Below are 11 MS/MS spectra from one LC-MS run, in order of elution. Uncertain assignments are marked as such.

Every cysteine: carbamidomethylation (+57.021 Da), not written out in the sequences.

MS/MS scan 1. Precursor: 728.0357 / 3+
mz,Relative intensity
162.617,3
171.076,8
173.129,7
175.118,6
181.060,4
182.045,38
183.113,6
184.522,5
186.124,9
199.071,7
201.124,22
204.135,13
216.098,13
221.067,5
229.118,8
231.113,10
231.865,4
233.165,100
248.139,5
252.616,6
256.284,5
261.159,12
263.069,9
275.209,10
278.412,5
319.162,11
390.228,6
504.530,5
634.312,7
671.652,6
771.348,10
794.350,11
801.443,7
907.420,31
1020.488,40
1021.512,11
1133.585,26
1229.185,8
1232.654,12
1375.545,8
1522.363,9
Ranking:
1) FISQCSLNVILLCDEDKK (99%)
Peaks accounted for:
mz,ion
173.129,internal-IS-CO
183.113,internal-IS-H2O
201.124,internal-IS
216.098,internal-SQ
233.165,a2+
261.159,b2+
275.209,y2+
390.228,y3+
634.312,y5+
794.350,y6+
907.420,y7+
1020.488,y8+
1133.585,y9+
1232.654,y10+

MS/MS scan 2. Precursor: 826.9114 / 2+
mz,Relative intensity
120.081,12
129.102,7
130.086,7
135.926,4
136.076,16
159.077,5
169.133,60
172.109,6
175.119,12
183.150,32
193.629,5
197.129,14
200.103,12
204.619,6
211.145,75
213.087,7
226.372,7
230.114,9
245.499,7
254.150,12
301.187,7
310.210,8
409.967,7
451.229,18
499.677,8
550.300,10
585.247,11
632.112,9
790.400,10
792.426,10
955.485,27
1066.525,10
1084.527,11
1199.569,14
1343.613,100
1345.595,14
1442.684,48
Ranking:
1) LPVGSDEYELVFER (99%)
Peaks accounted for:
mz,ion
120.081,immonium F
136.076,immonium Y
169.133,internal-PV-CO
175.119,y1+
183.150,a2+
197.129,internal-PV
211.145,b2+
254.150,internal-PVG
310.210,b3+
451.229,y3+
550.300,y4+
792.426,y6+
955.485,y7+
1066.525,y8-H2O+
1084.527,y8+
1199.569,y9+
1343.613,y11+
1442.684,y12+

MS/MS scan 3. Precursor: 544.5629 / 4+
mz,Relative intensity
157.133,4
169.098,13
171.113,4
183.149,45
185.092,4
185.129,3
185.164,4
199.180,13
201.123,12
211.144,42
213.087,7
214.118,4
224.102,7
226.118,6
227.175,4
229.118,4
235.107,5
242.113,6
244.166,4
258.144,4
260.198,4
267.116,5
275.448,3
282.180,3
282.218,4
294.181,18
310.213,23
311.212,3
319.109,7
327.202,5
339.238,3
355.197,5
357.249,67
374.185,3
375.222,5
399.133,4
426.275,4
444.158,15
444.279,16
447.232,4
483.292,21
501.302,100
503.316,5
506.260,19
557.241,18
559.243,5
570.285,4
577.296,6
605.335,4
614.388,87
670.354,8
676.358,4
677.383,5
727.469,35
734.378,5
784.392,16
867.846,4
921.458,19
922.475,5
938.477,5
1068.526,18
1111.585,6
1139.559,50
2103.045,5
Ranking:
1) ILGREDNHFAPLVIVGSPLK (85%)
2) ILGREDNHFAPLVVIGSPLK (5%)
The peaks leave doubt about the order of one residue pair.
Peaks accounted for for the leading candidate:
mz,ion
199.180,a2+
224.102,internal-GSP-H2O
227.175,b2+
242.113,internal-GSP
260.198,y2+
282.180,internal-APL
310.213,internal-PLV
339.238,y3-H2O+
355.197,internal-GSPL
357.249,y3+
426.275,y4-H2O+
444.279,y4+
483.292,y5-H2O+
501.302,y5+
503.316,y10-NH3++
577.296,b10++

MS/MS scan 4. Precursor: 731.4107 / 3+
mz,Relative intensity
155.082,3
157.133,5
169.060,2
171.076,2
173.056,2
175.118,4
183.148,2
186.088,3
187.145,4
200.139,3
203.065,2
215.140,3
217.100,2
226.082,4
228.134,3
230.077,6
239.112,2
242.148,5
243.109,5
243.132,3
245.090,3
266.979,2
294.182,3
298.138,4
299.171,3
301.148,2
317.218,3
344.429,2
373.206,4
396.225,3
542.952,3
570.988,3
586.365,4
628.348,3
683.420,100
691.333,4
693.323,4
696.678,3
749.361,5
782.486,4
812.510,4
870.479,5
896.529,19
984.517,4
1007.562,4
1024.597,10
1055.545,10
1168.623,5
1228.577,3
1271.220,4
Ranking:
1) KTGNLNIENALQNVPGLQIR (60%)
2) KTGNLNIENALQNVPGIQIR (35%)
Leucine and isoleucine cannot be told apart here.
Peaks accounted for for the leading candidate:
mz,ion
155.082,internal-PG
175.118,y1+
186.088,internal-NA
200.139,internal-NL-CO
215.140,internal-IE-CO
228.134,internal-NL
242.148,internal-LQ
243.109,internal-QN
243.132,internal-IE
299.171,internal-NAL
396.225,internal-PGLQ
586.365,y5+
628.348,b6+
683.420,y6+
782.486,y7+
870.479,b8+
896.529,y8+
984.517,b9+
1007.562,y9-NH3+
1024.597,y9+
1055.545,b10+
1168.623,b11+

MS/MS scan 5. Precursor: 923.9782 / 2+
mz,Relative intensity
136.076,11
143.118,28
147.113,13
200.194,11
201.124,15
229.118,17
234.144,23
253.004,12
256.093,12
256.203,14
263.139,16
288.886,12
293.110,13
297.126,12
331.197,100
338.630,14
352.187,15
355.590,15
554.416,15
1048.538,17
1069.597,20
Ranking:
1) VEGSLEYTTLFYIPSK (90%)
Peaks accounted for:
mz,ion
136.076,immonium Y
147.113,y1+
201.124,a2+
229.118,b2+
234.144,y2+
293.110,internal-EY
331.197,y3+
1069.597,y9+

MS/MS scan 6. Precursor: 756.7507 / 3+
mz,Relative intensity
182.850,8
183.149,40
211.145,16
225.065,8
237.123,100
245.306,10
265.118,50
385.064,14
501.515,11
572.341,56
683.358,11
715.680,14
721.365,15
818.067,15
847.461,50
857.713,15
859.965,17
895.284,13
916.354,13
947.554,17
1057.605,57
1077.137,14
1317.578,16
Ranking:
1) TYILENHLNIPIFQPQSLK (60%)
Peaks accounted for:
mz,ion
183.149,internal-IP-CO
211.145,internal-IP
237.123,a2+
265.118,b2+
572.341,y5+
847.461,y7+
1057.605,y9+

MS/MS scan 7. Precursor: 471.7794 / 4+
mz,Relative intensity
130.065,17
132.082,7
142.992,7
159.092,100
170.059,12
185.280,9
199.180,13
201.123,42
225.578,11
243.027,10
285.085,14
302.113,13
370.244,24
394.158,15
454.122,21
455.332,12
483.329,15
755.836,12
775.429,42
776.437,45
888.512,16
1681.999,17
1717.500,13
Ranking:
1) KAGILVWDLITEVNGKK (90%)
Peaks accounted for:
mz,ion
159.092,immonium W
302.113,internal-WD
370.244,b4+
455.332,a5+
483.329,b5+
775.429,y7+
888.512,y8+

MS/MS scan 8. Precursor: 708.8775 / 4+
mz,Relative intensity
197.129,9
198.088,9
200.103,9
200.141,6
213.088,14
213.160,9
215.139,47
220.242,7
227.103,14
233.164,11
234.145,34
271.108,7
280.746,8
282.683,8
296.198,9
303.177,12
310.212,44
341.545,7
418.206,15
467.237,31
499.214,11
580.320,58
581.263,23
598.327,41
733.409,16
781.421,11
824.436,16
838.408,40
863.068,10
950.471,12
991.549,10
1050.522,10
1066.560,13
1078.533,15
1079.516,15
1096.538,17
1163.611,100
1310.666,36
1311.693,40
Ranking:
1) EAQRLPEGSQVLTIFPDVADRYLSK (90%)
Peaks accounted for:
mz,ion
197.129,internal-LT-H2O
200.103,internal-AQ
213.088,internal-PD
213.160,internal-VL
215.139,internal-LT
227.103,internal-PE
234.145,y2+
467.237,b4-H2O+
499.214,internal-PEGSQ
580.320,b5-H2O+
598.327,b5+
781.421,y6+
824.436,b7+
950.471,b9-H2O+
1066.560,y9+
1078.533,b10-H2O+
1079.516,b10-NH3+
1096.538,b10+
1163.611,y10+
1310.666,y11+

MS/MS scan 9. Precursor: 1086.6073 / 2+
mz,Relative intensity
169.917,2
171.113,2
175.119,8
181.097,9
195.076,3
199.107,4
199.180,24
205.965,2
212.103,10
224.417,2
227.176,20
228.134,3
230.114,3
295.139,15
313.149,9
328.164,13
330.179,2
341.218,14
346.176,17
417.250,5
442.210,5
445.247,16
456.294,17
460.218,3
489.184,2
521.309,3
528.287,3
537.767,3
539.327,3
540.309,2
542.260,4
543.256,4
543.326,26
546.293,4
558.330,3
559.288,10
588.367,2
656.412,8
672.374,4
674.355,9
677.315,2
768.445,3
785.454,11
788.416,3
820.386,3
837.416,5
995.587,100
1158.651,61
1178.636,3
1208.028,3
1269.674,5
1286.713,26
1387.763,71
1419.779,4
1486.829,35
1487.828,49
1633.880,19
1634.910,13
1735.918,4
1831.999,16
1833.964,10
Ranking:
1) LINPTFVTQYPIEISPLAR (99%)
Peaks accounted for:
mz,ion
171.113,internal-PT-CO
175.119,y1+
181.097,internal-PT-H2O
199.107,internal-PT
199.180,a2+
212.103,internal-NP
227.176,b2+
228.134,internal-IN
230.114,internal-TQ
295.139,internal-NPT-H2O
313.149,internal-NPT
328.164,internal-PTF-H2O
341.218,b3+
346.176,internal-PTF
445.247,internal-PTFV
456.294,y4+
460.218,internal-NPTF
521.309,b5-H2O+
543.326,y5+
546.293,internal-PTFVT
656.412,y6+
674.355,internal-PTFVTQ
785.454,b7+
995.587,y9+
1158.651,y10+
1269.674,y11-NH3+
1286.713,y11+
1387.763,b12+
1486.829,y13+
1487.828,y13+ iso1
1633.880,y14+
1831.999,y16+

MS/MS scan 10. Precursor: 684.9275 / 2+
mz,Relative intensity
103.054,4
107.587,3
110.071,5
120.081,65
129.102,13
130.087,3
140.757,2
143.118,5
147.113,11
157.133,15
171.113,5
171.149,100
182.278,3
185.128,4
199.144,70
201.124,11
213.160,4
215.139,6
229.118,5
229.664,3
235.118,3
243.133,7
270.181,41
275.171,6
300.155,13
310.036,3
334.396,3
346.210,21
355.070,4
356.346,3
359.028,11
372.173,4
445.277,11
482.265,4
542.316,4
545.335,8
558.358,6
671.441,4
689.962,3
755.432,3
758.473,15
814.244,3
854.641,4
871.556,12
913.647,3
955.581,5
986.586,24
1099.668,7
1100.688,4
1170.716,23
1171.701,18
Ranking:
1) VVALDLSLLVAGAK (99%)
Peaks accounted for:
mz,ion
129.102,y1-H2O+
130.087,y1-NH3+
143.118,internal-VA-CO
147.113,y1+
157.133,internal-AL-CO
171.113,internal-VA
171.149,a2+
185.128,internal-AL
199.144,b2+
201.124,y2-NH3+
213.160,internal-LV
229.118,internal-LD
270.181,b3+
275.171,y3+
300.155,internal-ALD
346.210,y4+
445.277,y5+
558.358,y6+
671.441,y7+
758.473,y8+
871.556,y9+
986.586,y10+
1099.668,y11+
1170.716,y12+

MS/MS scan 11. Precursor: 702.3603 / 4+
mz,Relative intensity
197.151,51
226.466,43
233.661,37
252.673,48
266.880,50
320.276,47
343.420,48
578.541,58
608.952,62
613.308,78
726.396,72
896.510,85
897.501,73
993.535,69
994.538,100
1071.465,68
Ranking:
1) HEFIDELPLREEFGTPGLLQFYR (60%)
Peaks accounted for:
mz,ion
613.308,y4+
726.396,y5+
896.510,y7+
993.535,y8+

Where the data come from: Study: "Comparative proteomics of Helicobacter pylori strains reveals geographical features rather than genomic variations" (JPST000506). The sample: organism: Helicobacter pylori. Cleavage enzyme: trypsin.